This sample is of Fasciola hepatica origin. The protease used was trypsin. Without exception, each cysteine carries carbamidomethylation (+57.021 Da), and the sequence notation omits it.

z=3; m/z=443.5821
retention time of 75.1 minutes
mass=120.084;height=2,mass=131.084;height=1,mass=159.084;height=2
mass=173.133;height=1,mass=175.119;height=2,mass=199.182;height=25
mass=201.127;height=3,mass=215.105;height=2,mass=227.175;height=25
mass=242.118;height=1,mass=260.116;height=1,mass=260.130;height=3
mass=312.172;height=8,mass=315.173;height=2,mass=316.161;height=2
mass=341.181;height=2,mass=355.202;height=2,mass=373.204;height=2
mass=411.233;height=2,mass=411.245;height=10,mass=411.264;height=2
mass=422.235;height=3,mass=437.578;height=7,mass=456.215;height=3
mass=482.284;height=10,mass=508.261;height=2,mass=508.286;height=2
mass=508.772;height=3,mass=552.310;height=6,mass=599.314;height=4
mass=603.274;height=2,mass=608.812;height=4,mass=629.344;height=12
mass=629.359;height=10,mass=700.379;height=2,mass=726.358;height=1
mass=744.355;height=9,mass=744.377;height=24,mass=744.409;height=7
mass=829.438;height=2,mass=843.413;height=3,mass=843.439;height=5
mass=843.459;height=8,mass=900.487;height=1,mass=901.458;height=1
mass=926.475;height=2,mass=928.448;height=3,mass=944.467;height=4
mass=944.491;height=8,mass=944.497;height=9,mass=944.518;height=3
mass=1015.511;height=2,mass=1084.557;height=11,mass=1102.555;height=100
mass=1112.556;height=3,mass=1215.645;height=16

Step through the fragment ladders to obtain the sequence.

With m/z 443.5821 and charge 3+, the precursor has a neutral mass of 1327.724 Da.

Take water plus a proton (19.018) as the start and read the y series from the C-terminus:
y1 175.119: +156.101 = R
y2 312.172: +137.053 = H
y3 411.245: +99.073 = V
y4 482.284: +71.039 = A
y5 629.359: +147.075 = F
y6 744.377: +115.018 = D
y7 843.439: +99.062 = V
y8 944.497: +101.058 = T
y10 1102.555: +158.058 = a mass that would fit A + S, or G + T
y11 1215.645: +113.090 = L/I
Delta mass, final y ion to intact peptide (MH+): 113.09 = L/I

Reading from the N-terminal end, the b series starts at a proton (1.007):
b2 227.175: +226.168 = maybe L/I + L/I
b 700.379: +473.204 = an open gap

Sequence with mass gaps: LL<gap 158.058>TVDFAVHR. Read L as L or I.

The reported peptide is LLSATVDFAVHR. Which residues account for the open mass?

SA weighs 158.069, for the gap of 158.058.
The peptide's calculated mass is 1327.725 Da.

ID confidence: near certain, 99%
Matched peaks: 1102.555 [y10], 199.182 [a2], 227.175 [b2], 744.377 [y6], 1215.645 [y11], 1084.557 [y10-H2O], 482.284 [y4], 411.245 [y3], 629.359 [y5], 944.497 [y8], 312.172 [y2], 437.578 [prec-H2O+++], 843.439 [y7], 599.314 [y11-H2O++], 422.235 [y7++], 926.475 [y8-H2O], 829.438 [b8-H2O], 175.119 [y1], 508.261 [y9++], 700.379 [b7], 373.204 [internal LSAT], 726.358 [y6-H2O], 900.487 [b9-H2O]